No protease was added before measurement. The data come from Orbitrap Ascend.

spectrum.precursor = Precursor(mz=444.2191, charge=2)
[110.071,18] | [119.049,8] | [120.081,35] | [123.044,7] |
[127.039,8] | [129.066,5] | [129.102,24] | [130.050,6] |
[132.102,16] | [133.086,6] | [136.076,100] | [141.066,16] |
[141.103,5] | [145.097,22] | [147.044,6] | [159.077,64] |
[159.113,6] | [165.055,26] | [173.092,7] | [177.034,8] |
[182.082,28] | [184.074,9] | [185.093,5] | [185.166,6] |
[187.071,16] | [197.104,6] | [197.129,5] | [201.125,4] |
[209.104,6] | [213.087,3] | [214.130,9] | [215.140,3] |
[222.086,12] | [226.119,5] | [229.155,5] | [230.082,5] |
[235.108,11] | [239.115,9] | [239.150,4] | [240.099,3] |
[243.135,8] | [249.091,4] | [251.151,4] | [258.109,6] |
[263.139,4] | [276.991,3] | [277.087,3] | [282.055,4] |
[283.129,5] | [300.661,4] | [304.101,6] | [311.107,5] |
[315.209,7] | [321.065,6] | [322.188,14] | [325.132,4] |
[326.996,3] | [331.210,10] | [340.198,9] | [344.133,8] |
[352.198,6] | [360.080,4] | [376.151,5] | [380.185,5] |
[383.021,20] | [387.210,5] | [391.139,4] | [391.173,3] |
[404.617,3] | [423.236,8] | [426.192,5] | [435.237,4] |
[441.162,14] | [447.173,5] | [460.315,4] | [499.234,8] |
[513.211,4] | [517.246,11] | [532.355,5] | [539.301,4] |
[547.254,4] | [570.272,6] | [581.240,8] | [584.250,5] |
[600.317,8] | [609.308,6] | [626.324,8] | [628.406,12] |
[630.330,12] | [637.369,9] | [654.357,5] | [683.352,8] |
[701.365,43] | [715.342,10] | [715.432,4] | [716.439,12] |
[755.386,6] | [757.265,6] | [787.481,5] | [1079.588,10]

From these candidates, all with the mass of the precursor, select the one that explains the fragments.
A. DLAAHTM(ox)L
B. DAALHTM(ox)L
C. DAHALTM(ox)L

Candidate B, DAALHTM(ox)L. Matches among the b and y ions: 4 for A, 8 for B and 5 for C.

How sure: firm, 99%
Fragment assignments:
132.102  y1
380.185  y3
517.246  y4
630.330  y5
701.365  y6
187.071  b2
258.109  b3
609.308  b6
215.140  y2-CH4SO
499.234  y4-H2O
637.369  y6-CH4SO
683.352  y6-H2O
240.099  b3-H2O
159.077  a2
322.188  int ALH
352.198  int LHT
423.236  int ALHT
110.071  immonium H